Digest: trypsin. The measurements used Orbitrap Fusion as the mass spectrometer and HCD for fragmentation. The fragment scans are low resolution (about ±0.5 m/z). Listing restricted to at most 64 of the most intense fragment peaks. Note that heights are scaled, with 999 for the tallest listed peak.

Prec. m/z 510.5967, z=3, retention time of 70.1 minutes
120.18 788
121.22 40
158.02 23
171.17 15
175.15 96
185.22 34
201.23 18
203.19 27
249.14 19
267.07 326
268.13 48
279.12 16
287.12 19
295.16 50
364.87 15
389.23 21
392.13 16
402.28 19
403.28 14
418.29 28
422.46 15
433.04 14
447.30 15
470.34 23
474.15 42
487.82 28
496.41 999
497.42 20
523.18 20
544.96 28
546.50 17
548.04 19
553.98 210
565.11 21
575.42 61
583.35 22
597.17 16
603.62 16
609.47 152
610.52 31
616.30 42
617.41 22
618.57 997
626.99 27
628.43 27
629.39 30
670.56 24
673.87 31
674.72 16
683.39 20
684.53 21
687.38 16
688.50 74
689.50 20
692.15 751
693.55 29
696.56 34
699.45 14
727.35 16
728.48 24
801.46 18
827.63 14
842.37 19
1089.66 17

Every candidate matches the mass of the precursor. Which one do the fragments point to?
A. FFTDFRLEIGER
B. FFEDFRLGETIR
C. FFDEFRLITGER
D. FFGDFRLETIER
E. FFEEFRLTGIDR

The peptide is FFEDFRLGETIR (B). b and y ion matches: 6 for A, 11 for B, 9 for C, 4 for D and 7 for E.

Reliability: almost certain
Peak annotations:
imm. F 120.18
y1 175.15
a2 267.07
b2 295.16
y3 389.23
y8^2+ 496.41
y9-18^2+ 544.96
y9^2+ 553.98
y5 575.42
y10-18^2+ 609.47
y10^2+ 618.57
y6 688.50
y6 13C 689.50
y11^2+ 692.15